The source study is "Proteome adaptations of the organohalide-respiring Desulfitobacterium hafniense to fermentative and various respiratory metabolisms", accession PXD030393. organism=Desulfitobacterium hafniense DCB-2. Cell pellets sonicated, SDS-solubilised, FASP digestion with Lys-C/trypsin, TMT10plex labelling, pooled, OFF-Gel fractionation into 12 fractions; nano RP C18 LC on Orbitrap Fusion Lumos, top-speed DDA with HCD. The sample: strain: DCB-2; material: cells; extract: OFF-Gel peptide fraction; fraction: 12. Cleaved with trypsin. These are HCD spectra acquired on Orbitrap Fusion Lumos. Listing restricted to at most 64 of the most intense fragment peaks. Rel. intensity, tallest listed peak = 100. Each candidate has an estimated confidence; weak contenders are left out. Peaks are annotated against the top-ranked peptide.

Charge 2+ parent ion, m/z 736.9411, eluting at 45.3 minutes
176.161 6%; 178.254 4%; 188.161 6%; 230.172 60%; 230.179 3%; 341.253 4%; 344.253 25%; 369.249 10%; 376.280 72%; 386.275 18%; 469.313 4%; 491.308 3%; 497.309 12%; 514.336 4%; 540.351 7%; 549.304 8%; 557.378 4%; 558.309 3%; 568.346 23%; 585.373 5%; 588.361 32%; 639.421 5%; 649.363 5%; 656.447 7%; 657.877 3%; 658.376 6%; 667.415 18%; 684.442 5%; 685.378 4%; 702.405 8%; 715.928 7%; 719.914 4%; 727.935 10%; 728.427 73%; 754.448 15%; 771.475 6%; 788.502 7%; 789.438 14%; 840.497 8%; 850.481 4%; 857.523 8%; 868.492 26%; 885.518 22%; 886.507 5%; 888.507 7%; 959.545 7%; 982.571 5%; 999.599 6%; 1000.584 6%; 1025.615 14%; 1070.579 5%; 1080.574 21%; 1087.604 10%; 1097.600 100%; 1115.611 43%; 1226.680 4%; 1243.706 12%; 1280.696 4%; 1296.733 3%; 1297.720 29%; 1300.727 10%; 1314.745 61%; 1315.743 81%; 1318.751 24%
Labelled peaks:
y1: 376.280
y2: 491.308
y3: 588.361
y4: 702.405
y5: 789.438
y6: 888.507
y7: 959.545
y8: 1087.604
b1: 386.275
b2: 514.336
b3: 585.373
b4: 684.442
b5: 771.475
b6: 885.518
b7: 982.571
b8: 1097.600
b8^2: 549.304
y4-17: 685.378
y8-17: 1070.579
b2-17: 497.309
b3-17: 568.346
b4-17: 667.415
b5-17: 754.448
b6-17: 868.492
b8-17: 1080.574
a3: 557.378
a4: 656.447
a6: 857.523
p-18^2: 727.935
p-17^2: 728.427
tag ion: 230.172
Match: [TMT6plex]-RQAVSNPDK[TMT6plex]
Conf.: very strong
Close rivals: -
PTMs: a TMT 6/10/11-plex tag on the N-terminus and a TMT 6/10/11-plex tag on K9; Molecular formula: C57[13C]8H111N17[15N]2O19; Calculated monoisotopic mass: 1471.8513 Da; Precursor mass error: +11.1 ppm; Share of listed intensity explained: 59%; Source protein: Chaperone protein DnaK (dnaK, B8FUN4); Protein's organism: Desulfitobacterium hafniense; Order not shown by the fragments: none